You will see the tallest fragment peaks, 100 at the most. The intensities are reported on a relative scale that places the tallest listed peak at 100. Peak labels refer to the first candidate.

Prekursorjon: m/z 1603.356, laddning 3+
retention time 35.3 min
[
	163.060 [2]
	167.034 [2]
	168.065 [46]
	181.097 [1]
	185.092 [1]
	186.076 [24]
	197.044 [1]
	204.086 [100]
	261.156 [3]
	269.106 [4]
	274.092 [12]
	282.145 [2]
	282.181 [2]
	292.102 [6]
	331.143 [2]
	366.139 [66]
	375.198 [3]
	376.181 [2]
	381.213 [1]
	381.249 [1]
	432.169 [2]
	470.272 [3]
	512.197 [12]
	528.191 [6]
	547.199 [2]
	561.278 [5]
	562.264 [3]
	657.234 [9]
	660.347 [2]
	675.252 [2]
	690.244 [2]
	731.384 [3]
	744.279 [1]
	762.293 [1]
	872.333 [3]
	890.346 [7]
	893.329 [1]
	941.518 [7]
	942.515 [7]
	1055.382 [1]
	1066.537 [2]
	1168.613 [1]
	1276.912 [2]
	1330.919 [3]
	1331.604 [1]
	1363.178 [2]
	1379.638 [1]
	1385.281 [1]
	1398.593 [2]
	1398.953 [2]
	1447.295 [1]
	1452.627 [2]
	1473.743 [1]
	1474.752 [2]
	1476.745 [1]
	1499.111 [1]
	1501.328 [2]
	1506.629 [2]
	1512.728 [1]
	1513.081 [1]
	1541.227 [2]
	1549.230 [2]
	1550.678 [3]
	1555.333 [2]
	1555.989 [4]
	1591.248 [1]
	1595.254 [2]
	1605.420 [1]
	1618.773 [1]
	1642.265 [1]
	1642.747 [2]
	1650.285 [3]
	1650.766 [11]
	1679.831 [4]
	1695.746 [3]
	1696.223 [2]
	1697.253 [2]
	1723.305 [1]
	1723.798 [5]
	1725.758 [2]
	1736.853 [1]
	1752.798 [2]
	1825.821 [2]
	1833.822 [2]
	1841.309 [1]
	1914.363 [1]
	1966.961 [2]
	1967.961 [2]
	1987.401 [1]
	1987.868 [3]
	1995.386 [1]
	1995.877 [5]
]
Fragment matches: nothing assigned
Best hit: unknown
Precursor neutral mass: 4807.046 Da

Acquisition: Proteins were cut into peptides with trypsin. Note that fragmentation was by HCD.